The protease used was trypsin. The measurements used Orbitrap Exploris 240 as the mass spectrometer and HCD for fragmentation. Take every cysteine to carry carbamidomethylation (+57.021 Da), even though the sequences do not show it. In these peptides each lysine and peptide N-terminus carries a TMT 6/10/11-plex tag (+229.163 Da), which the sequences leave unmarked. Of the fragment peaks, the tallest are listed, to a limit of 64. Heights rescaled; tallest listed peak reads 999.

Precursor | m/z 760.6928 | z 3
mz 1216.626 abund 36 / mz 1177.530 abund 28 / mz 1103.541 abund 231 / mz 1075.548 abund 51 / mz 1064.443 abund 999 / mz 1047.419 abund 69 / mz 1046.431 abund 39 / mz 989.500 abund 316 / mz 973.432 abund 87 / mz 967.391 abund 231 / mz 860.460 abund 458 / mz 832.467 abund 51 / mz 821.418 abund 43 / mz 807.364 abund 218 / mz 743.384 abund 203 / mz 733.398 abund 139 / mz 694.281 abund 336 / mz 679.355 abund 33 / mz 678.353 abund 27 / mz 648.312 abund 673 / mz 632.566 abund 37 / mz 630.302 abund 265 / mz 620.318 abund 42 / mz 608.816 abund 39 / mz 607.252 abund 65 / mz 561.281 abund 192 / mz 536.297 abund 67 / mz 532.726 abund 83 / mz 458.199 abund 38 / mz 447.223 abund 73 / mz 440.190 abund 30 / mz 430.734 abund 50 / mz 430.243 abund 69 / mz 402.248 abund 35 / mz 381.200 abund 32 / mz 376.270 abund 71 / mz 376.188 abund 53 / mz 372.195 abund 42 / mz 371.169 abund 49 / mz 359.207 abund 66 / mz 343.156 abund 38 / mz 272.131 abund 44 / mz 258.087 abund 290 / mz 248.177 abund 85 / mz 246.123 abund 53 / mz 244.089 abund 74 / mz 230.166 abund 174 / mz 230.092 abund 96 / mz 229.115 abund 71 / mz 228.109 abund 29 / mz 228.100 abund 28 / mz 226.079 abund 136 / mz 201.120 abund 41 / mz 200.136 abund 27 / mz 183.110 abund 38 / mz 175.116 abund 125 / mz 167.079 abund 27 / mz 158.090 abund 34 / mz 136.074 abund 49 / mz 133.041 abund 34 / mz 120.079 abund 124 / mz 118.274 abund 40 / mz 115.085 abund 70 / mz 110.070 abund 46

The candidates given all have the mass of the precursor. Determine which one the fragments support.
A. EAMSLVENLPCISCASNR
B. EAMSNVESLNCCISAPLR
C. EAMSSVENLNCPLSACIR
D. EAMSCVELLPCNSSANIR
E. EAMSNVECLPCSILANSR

Best fit: A

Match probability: 99%
What each peak is:
* 133.041 = immonium C(cam)
* 158.090 = y1-17
* 175.116 = y1
* 183.110 = int(SL-18)
* 201.120 = int(SL)
* 226.079 = int(EN-18)
* 229.115 = int(VE)
* 230.092 = int(PC-28)
* 230.166 = whole tag
* 244.089 = int(EN)
* 258.087 = int(PC)
* 272.131 = y2-17
* 343.156 = int(VEN)
* 359.207 = b1
* 371.169 = int(LPC)
* 376.188 = y3
* 402.248 = a2
* 430.243 = b2
* 447.223 = y4
* 458.199 = int(PCIS)
* 532.726 = y9^2
* 561.281 = b3
* 607.252 = y5
* 620.318 = a4
* 630.302 = b4-18
* 648.312 = b4
* 694.281 = y6
* 743.384 = b5-18
* 807.364 = y7
* 832.467 = a6
* 860.460 = b6
* 967.391 = y8
* 989.500 = b7
* 1046.431 = y9-18
* 1047.419 = y9-17
* 1064.443 = y9
* 1075.548 = a8
* 1103.541 = b8
* 1177.530 = y10
* 1216.626 = b9